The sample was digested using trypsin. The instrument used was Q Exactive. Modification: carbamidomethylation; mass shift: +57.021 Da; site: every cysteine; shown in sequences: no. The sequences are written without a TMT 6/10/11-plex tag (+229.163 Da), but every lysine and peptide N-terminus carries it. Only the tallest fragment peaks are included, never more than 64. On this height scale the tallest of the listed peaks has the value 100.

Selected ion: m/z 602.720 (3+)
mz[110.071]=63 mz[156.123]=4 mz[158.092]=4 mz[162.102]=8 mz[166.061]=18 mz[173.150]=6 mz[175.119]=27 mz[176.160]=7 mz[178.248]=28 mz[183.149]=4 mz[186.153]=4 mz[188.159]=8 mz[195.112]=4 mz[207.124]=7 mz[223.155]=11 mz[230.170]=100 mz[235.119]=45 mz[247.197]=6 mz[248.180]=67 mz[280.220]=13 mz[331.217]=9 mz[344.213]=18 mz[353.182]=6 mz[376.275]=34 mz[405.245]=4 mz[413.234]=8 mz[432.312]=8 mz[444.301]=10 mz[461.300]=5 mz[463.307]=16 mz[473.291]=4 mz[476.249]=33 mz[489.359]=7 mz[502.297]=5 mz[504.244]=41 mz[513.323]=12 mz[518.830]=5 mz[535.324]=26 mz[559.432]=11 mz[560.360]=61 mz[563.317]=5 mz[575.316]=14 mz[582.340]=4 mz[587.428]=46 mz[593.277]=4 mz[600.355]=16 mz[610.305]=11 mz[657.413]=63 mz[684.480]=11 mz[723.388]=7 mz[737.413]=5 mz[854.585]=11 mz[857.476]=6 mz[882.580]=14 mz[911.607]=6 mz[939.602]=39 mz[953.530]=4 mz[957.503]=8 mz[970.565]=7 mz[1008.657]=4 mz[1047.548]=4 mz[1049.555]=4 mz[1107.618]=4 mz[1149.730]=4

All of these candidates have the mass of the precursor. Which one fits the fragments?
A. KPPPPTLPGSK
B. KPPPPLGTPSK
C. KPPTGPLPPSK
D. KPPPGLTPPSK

Best fit: C
Match counts for b and y ions: 5 for A, 6 for B, 10 for C and 8 for D.

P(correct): 99%
Fragment matches:
376.275  y1
463.307  y2
560.360  y3
657.413  y4
587.428  b1
684.480  b2
882.580  b4
939.602  b5
518.830  b6++
1149.730  b7
223.155  y2-H2O++
461.300  b5-H2O++
559.432  a1
854.585  a4
911.607  a5
353.182  int(PPTG)
563.317  int(PPTGPL)
230.170  tag ion